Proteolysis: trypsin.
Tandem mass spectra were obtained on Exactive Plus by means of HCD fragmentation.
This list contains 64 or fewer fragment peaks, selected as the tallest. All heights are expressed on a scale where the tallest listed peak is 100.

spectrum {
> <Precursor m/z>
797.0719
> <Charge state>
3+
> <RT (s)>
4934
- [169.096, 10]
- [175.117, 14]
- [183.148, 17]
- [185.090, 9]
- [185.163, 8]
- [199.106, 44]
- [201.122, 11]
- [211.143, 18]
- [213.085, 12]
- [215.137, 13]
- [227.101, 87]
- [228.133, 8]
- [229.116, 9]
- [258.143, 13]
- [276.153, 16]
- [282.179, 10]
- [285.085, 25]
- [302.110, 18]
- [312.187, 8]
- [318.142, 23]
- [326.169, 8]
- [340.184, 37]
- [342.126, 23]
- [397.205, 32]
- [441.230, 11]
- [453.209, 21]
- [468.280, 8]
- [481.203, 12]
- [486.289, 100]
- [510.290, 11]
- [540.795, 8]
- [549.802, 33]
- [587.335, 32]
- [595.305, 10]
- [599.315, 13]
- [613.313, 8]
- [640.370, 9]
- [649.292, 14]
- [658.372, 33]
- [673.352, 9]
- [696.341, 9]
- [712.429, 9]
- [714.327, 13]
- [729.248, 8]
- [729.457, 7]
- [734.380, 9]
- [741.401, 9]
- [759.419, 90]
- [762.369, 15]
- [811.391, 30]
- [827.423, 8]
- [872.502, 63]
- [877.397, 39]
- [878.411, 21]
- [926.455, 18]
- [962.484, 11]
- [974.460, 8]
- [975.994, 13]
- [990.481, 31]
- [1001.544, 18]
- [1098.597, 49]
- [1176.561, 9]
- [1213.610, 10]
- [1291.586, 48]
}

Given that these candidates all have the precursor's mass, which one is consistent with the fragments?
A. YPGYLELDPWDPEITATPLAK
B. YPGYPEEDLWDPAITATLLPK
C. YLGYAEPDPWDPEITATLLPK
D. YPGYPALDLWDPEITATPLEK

The peptide is YPGYPALDLWDPEITATPLEK (D).

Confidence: high
Explained peaks: int(PA) (169.096), int(PL-CO) (183.148), int(DP-CO) (185.090), int(TP) (199.106), int(LD-CO) (201.122), int(PL) (211.143), int(DP) (213.085), int(IT) (215.137), int(PE) (227.101), int(LD) (229.116), y2-H2O (258.143), y2 (276.153), int(PAL) (282.179), int(WD) (302.110), int(TPL) (312.187), b3 (318.142), int(PEI) (340.184), int(DPE) (342.126), int(PALD) (397.205), int(PEIT) (441.230), a4 (453.209), y4-H2O (468.280), b4 (481.203), y4 (486.289), int(PALDL) (510.290), y10-H2O++ (540.795), y10++ (549.802), y5 (587.335), int(PGYPAL) (599.315), int(PEITAT) (613.313), b6 (649.292), y6 (658.372), a7 (734.380), y7-H2O (741.401), y7 (759.419), b7 (762.369), y8 (872.502), b8 (877.397), a9 (962.484), b9 (990.481), y9 (1001.544), y10 (1098.597), b10 (1176.561), y11 (1213.610), b11 (1291.586)